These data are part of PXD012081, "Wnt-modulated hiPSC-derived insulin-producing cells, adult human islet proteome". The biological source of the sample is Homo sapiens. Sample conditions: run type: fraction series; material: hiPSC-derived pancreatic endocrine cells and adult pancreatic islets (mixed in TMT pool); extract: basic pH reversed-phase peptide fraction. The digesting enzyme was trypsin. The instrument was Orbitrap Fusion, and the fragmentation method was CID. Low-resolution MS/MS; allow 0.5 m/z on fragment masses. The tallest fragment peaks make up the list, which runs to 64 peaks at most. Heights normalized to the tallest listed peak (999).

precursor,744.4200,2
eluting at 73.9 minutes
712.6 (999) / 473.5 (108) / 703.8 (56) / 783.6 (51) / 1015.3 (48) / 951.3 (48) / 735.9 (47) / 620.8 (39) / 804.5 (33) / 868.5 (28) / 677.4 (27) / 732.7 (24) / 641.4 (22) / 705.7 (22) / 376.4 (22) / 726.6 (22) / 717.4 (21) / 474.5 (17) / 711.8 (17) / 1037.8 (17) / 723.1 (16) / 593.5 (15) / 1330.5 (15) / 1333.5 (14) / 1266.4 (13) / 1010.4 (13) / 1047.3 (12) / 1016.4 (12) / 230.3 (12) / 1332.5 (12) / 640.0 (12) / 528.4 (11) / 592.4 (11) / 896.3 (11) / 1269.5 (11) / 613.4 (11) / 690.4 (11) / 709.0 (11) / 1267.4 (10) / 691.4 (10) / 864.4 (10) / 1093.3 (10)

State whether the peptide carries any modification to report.
Yes, this peptide carries a TMT 6/10/11-plex tag on the N-terminus, oxidation on M2 and a TMT 6/10/11-plex tag on K8.

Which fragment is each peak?
376.4: y1 +K(+229.16), 473.5: y2 +P, 620.8: y3 +F, 783.6: y4 +Y, 705.7: b4, 868.5: b5 +Y, 677.4: a4, 474.5: y2 isotope

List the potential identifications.
1. (+229.16)-TM(+15.99)NIYFPK(+229.16)	99%

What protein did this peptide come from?
Phospholipase A-2-activating protein (PLAA, Q9Y263), residues 530 to 537.

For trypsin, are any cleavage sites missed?
Zero.

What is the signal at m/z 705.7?
Ion b4 is the peak at m/z 705.7: the first 4 residues (TMNI), charge 1+.